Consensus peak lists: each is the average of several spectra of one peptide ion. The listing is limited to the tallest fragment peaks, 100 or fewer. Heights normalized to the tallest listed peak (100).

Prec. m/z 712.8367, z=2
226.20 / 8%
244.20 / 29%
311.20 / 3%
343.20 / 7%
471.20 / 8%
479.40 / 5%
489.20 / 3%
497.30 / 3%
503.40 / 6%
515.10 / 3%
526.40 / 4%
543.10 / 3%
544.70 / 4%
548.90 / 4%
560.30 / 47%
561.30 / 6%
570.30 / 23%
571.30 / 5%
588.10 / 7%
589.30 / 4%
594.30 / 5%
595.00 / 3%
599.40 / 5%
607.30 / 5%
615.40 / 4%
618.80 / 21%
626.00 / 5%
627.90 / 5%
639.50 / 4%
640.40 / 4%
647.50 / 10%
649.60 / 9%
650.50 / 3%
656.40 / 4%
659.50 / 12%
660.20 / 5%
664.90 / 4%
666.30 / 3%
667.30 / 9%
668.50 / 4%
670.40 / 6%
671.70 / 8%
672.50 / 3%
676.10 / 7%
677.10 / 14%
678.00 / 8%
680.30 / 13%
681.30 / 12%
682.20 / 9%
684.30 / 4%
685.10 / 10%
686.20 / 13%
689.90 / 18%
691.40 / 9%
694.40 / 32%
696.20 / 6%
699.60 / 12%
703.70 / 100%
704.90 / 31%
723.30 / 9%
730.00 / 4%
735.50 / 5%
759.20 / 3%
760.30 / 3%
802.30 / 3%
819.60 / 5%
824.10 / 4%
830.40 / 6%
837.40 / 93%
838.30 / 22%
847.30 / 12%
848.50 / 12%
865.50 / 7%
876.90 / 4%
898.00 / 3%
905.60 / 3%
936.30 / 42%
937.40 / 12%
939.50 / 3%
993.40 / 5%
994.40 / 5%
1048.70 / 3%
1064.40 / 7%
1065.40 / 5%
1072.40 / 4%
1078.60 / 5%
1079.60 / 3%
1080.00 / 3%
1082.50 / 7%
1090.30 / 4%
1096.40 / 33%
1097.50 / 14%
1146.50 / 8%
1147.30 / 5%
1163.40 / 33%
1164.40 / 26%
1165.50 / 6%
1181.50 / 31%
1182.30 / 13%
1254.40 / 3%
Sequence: LGGTC(+57.02)VNYGC(+57.02)VPK, probability 99%
Monoisotopic mass: 1423.6588 Da | Matched intensity: 59% | Bond coverage: 8 of 12
What each peak is: 226.20 [y2-H2O] | 244.20 [y2] | 311.20 [b4-H2O] | 343.20 [y3] | 471.20 [b5-H2O] | 489.20 [b5] | 503.40 [y4] | 560.30 [y5] | 561.30 [y5 isotope] | 570.30 [b6-H2O] | 571.30 [b6-H2O isotope] | 618.80 [y11-H2O^2+] | 647.50 [y12-H2O^2+] | 684.30 [b7-H2O] | 703.70 [precursor-H2O^2+] | 723.30 [y6] | 837.40 [y7] | 838.30 [y7 isotope] | 847.30 [b8-H2O] | 865.50 [b8] | 936.30 [y8] | 937.40 [y8 isotope] | 1064.40 [b10-H2O] | 1082.50 [b10] | 1096.40 [y9] | 1097.50 [y9 isotope] | 1163.40 [b11-H2O] | 1164.40 [b11-H2O isotope] | 1181.50 [b11] | 1182.30 [b11 isotope]

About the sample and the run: Taxonomy: Schizosaccharomyces pombe. Spectra were acquired by CID fragmentation. Expect fragment mass errors of up to 0.5 m/z.